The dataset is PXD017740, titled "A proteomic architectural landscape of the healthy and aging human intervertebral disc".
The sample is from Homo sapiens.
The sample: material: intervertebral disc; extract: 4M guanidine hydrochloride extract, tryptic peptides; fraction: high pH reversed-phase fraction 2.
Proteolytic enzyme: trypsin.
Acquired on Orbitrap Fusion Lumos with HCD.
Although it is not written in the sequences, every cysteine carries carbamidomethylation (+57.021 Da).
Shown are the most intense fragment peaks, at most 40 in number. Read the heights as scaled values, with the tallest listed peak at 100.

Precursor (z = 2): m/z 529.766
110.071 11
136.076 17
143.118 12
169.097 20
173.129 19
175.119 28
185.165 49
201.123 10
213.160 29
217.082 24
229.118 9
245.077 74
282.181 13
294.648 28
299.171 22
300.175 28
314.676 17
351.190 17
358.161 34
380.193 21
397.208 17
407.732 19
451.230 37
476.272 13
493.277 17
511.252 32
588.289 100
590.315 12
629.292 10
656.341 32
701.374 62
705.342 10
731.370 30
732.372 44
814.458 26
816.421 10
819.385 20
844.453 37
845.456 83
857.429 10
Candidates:
  N(deam)ELLHFER	firm, 98%
Calculated monoisotopic mass: 1057.5193 Da
Bonds covered: 5 of 7
Protein: Basement membrane-specific heparan sulfate proteoglycan core protein (HSPG2, P98160)
Organism: Homo sapiens
Measured neutral mass: 1057.517 Da
Residues the ladder does not order: N1-E2, F6-E7
Matched peaks: y4 588.289, b2 245.077, y5 701.374, y3 451.230, b3 358.161, y4++ 294.648, y1 175.119, y6 814.458, a2 217.082, y6++ 407.732, internal ELLH 493.277, y5++ 351.190, immonium H 110.071